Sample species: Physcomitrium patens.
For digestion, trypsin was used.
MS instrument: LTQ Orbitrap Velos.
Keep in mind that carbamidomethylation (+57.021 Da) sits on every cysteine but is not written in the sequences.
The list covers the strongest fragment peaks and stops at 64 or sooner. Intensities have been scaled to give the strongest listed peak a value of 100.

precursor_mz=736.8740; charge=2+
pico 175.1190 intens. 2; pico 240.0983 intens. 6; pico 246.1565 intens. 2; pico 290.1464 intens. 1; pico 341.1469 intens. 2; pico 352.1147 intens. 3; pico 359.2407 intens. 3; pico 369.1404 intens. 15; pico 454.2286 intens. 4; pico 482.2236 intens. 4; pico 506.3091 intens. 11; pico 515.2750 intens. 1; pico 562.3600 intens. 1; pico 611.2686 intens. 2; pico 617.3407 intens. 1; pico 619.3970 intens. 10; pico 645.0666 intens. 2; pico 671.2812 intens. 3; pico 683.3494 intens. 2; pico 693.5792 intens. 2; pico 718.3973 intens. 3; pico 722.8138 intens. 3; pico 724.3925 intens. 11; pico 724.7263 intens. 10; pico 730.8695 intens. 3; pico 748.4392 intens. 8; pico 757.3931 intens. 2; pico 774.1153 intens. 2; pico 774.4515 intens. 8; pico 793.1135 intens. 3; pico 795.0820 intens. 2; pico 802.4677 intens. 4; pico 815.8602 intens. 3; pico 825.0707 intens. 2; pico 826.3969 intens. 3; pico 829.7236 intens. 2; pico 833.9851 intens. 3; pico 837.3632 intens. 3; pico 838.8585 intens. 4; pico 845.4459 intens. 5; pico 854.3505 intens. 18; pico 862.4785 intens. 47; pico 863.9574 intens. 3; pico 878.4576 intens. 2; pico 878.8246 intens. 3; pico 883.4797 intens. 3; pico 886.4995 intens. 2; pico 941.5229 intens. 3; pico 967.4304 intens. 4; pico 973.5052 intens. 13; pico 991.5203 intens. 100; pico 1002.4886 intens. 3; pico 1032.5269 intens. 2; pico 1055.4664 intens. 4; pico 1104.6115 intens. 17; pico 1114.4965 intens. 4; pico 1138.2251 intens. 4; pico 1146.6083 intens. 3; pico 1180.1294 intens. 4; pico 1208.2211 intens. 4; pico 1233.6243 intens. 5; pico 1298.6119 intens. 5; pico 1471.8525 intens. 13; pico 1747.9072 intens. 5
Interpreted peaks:
- 175.1190: y1
- 240.0983: b2
- 246.1565: y2
- 341.1469: a3
- 352.1147: b3-17
- 359.2407: y3
- 369.1404: b3
- 454.2286: a4
- 482.2236: b4
- 506.3091: y4
- 611.2686: b5
- 619.3970: y5
- 748.4392: y6
- 845.4459: y7-17
- 854.3505: b7
- 862.4785: y7
- 967.4304: b8
- 973.5052: y8-18
- 991.5203: y8
- 1104.6115: y9
- 1114.4965: b9
- 1298.6119: b11
Sequences that fit:
1) [Gln->pyro-Glu]-QQEIENEIFLAR [secure]
PTMs: cyclisation to pyroglutamate on the N-terminus; Formula: C65H101N17O22; Monoisotopic mass: 1471.7307 Da; Error: +1.9 ppm; Explained intensity: 66%; Bonds covered: 10 of 11; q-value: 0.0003; Protein: Band 7 domain-containing protein (LOC112281255, A0A7I4FCD7); Protein positions: 270-281; Taxon: Physcomitrium patens; Neutral mass: 1471.733 Da